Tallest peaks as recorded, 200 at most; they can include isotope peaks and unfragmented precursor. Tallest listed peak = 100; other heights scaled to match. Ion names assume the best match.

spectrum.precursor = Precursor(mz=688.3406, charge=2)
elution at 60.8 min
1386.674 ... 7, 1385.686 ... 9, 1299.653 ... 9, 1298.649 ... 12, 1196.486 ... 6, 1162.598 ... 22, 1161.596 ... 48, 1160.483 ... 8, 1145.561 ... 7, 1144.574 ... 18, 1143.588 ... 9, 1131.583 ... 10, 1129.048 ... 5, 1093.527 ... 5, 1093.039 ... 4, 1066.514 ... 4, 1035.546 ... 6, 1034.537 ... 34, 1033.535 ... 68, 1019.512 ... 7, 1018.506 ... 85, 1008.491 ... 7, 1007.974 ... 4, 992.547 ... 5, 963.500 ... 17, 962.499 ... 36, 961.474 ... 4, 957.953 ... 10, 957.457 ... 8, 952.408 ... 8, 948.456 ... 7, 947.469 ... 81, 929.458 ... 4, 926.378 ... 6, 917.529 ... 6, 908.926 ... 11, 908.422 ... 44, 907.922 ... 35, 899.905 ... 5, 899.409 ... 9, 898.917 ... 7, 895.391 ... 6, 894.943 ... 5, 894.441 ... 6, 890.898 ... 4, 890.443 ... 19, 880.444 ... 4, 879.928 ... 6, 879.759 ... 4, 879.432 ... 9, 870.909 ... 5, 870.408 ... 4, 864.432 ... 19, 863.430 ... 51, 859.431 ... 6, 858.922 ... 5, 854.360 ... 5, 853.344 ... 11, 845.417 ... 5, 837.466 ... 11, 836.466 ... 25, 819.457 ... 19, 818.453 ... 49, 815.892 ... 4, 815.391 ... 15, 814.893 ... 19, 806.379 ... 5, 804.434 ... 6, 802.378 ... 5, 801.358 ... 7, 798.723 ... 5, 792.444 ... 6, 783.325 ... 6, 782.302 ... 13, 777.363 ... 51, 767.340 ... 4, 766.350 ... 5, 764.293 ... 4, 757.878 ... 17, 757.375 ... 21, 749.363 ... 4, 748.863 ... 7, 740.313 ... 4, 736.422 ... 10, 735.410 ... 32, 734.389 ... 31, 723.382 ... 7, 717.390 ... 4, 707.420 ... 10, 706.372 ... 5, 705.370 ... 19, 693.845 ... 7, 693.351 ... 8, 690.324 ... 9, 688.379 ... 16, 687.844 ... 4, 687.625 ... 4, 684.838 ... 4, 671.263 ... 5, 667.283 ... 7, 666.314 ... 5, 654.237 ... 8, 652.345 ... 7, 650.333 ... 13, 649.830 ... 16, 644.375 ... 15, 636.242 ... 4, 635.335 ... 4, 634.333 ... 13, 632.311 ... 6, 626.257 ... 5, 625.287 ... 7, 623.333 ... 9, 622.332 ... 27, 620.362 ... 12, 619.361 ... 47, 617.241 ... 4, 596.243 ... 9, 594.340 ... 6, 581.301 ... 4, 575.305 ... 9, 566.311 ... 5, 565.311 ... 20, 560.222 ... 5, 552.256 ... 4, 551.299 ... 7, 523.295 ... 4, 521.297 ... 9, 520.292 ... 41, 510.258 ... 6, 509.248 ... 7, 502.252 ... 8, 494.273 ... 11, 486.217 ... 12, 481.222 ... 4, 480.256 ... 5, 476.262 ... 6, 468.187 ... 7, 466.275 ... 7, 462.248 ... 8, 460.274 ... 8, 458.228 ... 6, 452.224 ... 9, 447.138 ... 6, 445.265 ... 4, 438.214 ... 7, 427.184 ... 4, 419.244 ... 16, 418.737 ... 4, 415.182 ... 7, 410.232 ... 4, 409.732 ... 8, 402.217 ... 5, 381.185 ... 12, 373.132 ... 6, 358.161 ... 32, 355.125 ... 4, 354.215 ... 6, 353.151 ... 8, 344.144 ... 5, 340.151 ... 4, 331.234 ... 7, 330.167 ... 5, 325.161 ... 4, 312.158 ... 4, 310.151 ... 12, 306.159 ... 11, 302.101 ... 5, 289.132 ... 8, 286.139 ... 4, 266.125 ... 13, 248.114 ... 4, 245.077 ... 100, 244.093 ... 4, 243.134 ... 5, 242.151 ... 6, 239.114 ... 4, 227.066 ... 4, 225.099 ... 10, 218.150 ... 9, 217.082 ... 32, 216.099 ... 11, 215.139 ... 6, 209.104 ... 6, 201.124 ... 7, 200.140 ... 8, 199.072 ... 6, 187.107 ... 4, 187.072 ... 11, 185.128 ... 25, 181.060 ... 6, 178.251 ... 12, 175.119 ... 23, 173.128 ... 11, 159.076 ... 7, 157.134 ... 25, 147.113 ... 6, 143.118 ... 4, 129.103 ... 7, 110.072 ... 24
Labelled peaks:
147.113: y1
218.150: y2
331.234: y3
460.274: y4
575.305: y5
690.324: y6
777.363: y7
890.443: y8
947.469: y9
1018.506: y10
1131.583: y11
245.077: b2
358.161: b3
486.217: b5
801.358: b8
129.103: y1-H2O
200.140: y2-H2O
201.124: y2-NH3
929.458: y9-H2O
227.066: b2-H2O
340.151: b3-H2O
581.301: b6-H2O
217.082: a2
330.167: a3
458.228: a5
242.151: int(IAG)
447.138: int(SDDE)
1019.512: y10 isotope
Match: DEIAGLSDDEIAK
Confidence: 0.90
Other possibilities: none found
Theoretical neutral mass: 1374.6515 Da; Error: +11.0 ppm; Share of listed intensity explained: 23%; Bonds covered: 11 of 12; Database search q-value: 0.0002; Residues whose order the peaks leave open: D1-E2

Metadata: Sample species: Moorella thermoacetica ATCC 39073. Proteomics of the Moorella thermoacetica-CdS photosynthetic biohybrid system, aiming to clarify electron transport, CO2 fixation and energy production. The sample: strain: ATCC 39073. Digestion enzyme: trypsin. Spectra were recorded on Orbitrap Fusion Lumos using HCD fragmentation.